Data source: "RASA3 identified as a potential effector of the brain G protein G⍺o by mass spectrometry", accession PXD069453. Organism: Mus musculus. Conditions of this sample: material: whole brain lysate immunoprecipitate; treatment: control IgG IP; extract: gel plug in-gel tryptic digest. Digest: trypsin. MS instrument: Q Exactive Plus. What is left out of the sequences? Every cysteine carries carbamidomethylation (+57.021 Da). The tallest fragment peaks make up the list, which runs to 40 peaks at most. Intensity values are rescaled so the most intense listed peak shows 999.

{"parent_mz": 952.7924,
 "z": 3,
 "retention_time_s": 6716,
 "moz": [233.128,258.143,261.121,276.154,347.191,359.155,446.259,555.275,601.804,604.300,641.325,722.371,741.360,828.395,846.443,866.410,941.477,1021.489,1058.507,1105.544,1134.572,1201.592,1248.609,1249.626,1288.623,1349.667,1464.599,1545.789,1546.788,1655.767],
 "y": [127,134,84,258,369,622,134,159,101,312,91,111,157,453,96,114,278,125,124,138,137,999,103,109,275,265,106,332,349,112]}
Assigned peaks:
ion	m/z
y11	1201.592
y8	828.395
y6	604.300
y9	941.477
y12	1288.623
y7	741.360
internal SAV	258.143
internal PY-CO	233.128
b14	1655.767
b7	846.443
internal PY	261.121
Plausible peptides:
- AIYNIDRPDM(ox)ISYSPYISHSAVGDR: 0.90
Mods: oxidation on M10
Precursor mass error: +0.2 ppm
Intensity explained: 45%
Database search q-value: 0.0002
Residues the ladder does not order: A1-R7, P8-Y13, P15-Y16, S20-R25